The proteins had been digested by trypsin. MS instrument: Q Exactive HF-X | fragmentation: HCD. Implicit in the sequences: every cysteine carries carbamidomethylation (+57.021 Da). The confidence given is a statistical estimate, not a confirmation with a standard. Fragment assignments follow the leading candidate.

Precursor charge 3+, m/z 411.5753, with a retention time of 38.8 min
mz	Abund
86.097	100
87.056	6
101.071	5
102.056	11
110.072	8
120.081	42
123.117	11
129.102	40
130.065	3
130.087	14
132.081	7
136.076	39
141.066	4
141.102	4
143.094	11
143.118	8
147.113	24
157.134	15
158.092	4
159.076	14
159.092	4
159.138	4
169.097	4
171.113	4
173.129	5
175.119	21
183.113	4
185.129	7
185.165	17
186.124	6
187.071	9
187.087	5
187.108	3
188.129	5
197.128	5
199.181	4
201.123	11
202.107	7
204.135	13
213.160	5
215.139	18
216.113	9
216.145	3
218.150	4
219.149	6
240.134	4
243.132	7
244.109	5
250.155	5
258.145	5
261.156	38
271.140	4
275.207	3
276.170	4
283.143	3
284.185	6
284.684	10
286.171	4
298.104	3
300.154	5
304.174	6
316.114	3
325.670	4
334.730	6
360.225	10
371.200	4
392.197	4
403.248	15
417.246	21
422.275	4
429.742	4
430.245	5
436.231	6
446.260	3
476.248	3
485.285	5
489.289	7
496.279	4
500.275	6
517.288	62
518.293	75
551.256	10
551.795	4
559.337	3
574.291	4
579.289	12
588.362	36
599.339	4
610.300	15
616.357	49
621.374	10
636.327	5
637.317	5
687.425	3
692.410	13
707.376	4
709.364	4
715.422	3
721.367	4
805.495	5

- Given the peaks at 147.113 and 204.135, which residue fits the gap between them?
  They sit 57.022 apart, and that matches glycine (G) (residue mass 57.021).

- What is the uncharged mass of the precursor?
  Computed: 1231.704 Da. Method: (m/z − 1.00728) × 3.

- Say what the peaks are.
  y1 +K at 147.113; y2 +G at 204.135; y3 +G at 261.156; y4 +V at 360.225; y5 +G at 417.246; y6 +T at 518.293; b2 +RF at 304.174; b3 +V at 403.248; b4 +N at 517.288; b5 +V at 616.357; b6 +V at 715.422; y1-H2O at 129.102; y1-NH3 at 130.087; y2-H2O at 186.124; y2-NH3 at 187.108; a5 at 588.362; int. VTG-H2O at 240.134; int. VTG at 258.145; int. GVGG at 271.140; imm N at 87.056; imm F at 120.081

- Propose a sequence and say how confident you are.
  RFVNVVTGVGGK
Confidence: secure

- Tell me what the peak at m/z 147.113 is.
  m/z 147.113 is identified as y1, representing the last residue (K), charge 1+.

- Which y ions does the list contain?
  y1, y2, y3, y4, y5 and y6.

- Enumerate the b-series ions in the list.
  b2, b3, b4, b5 and b6.